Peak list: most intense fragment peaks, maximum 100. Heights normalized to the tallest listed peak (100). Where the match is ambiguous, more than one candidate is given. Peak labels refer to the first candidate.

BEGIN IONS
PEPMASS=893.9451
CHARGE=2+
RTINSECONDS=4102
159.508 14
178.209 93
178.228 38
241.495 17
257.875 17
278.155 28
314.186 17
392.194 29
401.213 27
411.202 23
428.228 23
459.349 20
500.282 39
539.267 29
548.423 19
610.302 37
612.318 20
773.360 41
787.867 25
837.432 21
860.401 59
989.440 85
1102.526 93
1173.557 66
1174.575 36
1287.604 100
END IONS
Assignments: y2 +MK 278.155 | y3 +N 392.194 | y4 +F 539.267 | y5 +A 610.302 | y6 +Y 773.360 | y7 +S 860.401 | y8 +E 989.440 | y9 +L 1102.526 | y10 +A 1173.557 | y11 +N 1287.604 | b4 500.282 | int(SAK[GG]) 401.213 | int(AK[GG]N) 428.228
Hits:
- VSAK[GG]NALESYAFNMK - 99%
PTMs: a diglycine remnant of ubiquitin on K4; Calculated mass: 1785.8720 Da; Intensity explained: 65%; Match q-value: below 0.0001; Protein: Heat shock 70 kDa protein 1A (HSPA1A, P0DMV8); Location: 536-550; Protein's organism: Homo sapiens; Neutral mass: 1785.876 Da; Residues the ladder does not order: V1-K4, M14-K15

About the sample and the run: The biological material was derived from Homo sapiens. Sample details: strain: HEK293T; material: cells; genotype: mysterin RING finger and ATPase mutant (H4014N/K2426A/K2775A) overexpression; extract: K-ε-GG ubiquitin remnant peptide enrichment. Digestion of the proteins employed trypsin. The instrument in this experiment was Orbitrap Fusion Lumos; ions were fragmented by HCD.